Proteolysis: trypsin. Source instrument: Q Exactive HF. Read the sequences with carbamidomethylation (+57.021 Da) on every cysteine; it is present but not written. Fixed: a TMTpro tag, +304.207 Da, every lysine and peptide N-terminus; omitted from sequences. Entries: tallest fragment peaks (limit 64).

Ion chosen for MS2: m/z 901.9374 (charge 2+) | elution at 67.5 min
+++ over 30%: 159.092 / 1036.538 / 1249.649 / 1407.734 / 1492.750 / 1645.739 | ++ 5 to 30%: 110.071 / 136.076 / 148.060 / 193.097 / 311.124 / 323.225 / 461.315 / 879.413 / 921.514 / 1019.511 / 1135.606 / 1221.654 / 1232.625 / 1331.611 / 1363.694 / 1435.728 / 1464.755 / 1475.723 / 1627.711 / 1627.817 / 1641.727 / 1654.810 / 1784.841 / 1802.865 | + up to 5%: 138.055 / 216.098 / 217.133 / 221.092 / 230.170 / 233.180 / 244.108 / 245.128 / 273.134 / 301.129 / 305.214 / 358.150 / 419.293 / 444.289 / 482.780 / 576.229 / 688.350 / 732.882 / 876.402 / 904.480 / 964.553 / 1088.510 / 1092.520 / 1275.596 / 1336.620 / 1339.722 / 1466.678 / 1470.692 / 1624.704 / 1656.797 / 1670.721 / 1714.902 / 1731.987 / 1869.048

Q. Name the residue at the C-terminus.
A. Glutamate, symbol E.

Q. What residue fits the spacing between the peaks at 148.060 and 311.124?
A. Here the gap is 163.064, a match for tyrosine (Y) with its residue mass of 163.063.

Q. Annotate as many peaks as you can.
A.
148.060 → y1 +E
311.124 → y2 +Y
461.315 → b1 +R
921.514 → b5
1036.538 → b6 +D
1135.606 → b7 +V
1249.649 → b8 +N
1435.728 → b9 +W
1492.750 → b10 +G
904.480 → b5-NH3
1019.511 → b6-NH3
1232.625 → b8-NH3
1475.723 → b10-NH3
1221.654 → a8
1407.734 → a9
1464.755 → a10
1802.865 → prec
193.097 → int GY-CO
217.133 → int PF-CO
221.092 → int GY
244.108 → int WG
245.128 → int PF
273.134 → int NW-CO
301.129 → int NW
358.150 → int NWG
576.229 → int PFSED
136.076 → imm(Y)
159.092 → imm(W)
305.214 → cleaved tag

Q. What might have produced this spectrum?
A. RPFSEDVNWGYE (prob. 0.99)

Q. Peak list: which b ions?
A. b1, b5, b6, b7, b8, b9 and b10.

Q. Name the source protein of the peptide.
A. Secretogranin-1 (Chgb, O35314), residues 571 to 582.